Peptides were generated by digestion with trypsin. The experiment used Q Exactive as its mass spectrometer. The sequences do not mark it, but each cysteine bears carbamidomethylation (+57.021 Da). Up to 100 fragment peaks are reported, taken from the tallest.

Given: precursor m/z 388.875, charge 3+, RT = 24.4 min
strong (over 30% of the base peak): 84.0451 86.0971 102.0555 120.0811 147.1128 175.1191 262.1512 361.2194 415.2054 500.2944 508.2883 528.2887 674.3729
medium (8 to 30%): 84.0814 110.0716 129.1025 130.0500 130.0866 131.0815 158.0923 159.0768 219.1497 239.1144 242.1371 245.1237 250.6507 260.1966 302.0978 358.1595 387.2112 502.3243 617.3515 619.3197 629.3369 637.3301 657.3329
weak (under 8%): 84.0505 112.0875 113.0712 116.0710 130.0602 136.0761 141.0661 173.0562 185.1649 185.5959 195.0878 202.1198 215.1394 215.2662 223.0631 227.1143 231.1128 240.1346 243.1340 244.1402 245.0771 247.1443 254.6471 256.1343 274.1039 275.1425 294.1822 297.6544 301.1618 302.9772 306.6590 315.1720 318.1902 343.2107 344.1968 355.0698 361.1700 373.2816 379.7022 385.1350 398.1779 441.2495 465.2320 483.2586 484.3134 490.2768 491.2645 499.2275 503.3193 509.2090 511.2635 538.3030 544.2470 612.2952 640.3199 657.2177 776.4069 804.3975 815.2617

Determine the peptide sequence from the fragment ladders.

The precursor, m/z 388.875 with charge state 3+, has neutral mass 1163.603 Da.

From a start of water plus a proton (19.018), the y ions read from the C-terminal end:
y1 175.1191: +156.1013 = R
y2 262.1512: +87.0321 = S
y3 361.2194: +99.0682 = V
y4 508.2883: +147.0689 = F
y5 637.3301: +129.0418 = E
From: last y ion; to: whole peptide (MH+); difference: 527.28 = a gap, not read here

From a start of one proton (1.007), the b ions read from the N-terminal end:
b2 244.1402: +243.1329 = tentatively D + K, or R + S, order unknown
b3 301.1618: +57.0216 = G
b4 415.2054: +114.0436 = N
b5 528.2887: +113.0833 = L/I
b6 657.3329: +129.0442 = E
b7 804.3975: +147.0646 = F
The gap from the last b ion to the whole peptide (MH+, less water) is 342.20, which corresponds to a gap, not read here

Combined: [243.1329 Da]GNLEFVSR. These steps give only the mass of each gap. L = Leu or Ile.

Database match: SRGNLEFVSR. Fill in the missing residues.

243.1329: SR, 243.133 by calculation
The whole peptide comes to 1163.605 Da, against 1163.603 measured.

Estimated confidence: high
Ions assigned: imm. E-H2O at 84.0451 | imm. L/I at 86.0971 | imm. E at 102.0555 | imm. R-NH3 at 112.0875 | imm. F at 120.0811 | y1-NH3 at 158.0923 | y1 at 175.1191 | int. LE-CO at 215.1394 | int. FV-CO at 219.1497 | b2-NH3 at 227.1143 | int. LE at 243.1340 | b2 at 244.1402 | y2-NH3 at 245.1237 | int. FV at 247.1443 | y4++ at 254.6471 | b5-NH3++ at 256.1343 | y2 at 262.1512 | b3 at 301.1618 | y3-H2O at 343.2107 | y3-NH3 at 344.1968 | y3 at 361.2194 | a4 at 387.2112 | b4-NH3 at 398.1779 | b4 at 415.2054 | y4-H2O at 490.2768 | y4-NH3 at 491.2645 | a5 at 500.2944 | y4 at 508.2883 | b5-NH3 at 511.2635 | b5 at 528.2887 | y5-H2O at 619.3197 | a6 at 629.3369 | y5 at 637.3301 | b6 at 657.3329 | a7 at 776.4069 | b7 at 804.3975
Likely interfering peptide: TGDELLK/2 at m/z 388.21, with y1 at 147.1128 | b2 at 159.0768 | y2 at 260.1966 | b3 at 274.1039 | y3 at 373.2816 | y4 at 502.3243 | y5 at 617.3515 | y6 at 674.3729